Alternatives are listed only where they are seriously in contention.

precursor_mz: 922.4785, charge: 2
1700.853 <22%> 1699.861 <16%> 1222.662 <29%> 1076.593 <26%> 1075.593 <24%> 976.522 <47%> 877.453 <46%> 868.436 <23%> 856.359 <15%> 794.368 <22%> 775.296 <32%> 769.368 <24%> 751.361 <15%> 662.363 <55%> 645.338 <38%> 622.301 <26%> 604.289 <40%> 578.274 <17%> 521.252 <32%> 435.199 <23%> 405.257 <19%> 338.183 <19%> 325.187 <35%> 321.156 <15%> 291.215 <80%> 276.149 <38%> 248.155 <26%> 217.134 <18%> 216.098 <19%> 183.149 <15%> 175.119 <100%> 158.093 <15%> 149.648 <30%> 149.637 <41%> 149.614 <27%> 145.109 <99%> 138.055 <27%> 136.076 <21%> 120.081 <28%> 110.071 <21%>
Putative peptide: [+144.1021]-MSTGTFVVSQPLNYR - very high, 99%
PTMs: an iTRAQ 4-plex tag on the N-terminus | Precursor error: +0.2 ppm | Intensity explained: 68% | Bond coverage: 9 of 14 | Source protein: 4-trimethylaminobutyraldehyde dehydrogenase (Aldh9a1, Q9JLJ2) | Position in protein: 1-15 | Precursor neutral mass: 1842.942 Da | Residues whose order the peaks leave open: S2-G4, S9-Q10, P11-N13
Peak labels: 175.12 = y(1); 338.18 = y(2); 662.36 = y(5); 877.45 = y(7); 976.52 = y(8); 1075.59 = y(9); 1222.66 = y(10); 276.15 = b(1); 521.25 = b(4); 622.30 = b(5); 769.37 = b(6); 868.44 = b(7); 158.09 = y(1)-NH3; 321.16 = y(2)-NH3; 435.20 = y(3)-NH3; 645.34 = y(5)-NH3; 604.29 = b(5)-H2O; 751.36 = b(6)-H2O; 248.16 = a(1); 216.10 = int SQ; 325.19 = int PLN; 120.08 = immonium F; 136.08 = immonium Y; 145.11 = tag ion; 1076.59 = y(9) isotope

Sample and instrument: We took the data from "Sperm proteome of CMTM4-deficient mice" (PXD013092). Sample organism: Mus musculus. Experimental condition: material: sperm; itraq mix: Cmtm4 knockout and wild type. Digestion of the proteins employed trypsin. Instrument used: Q Exactive.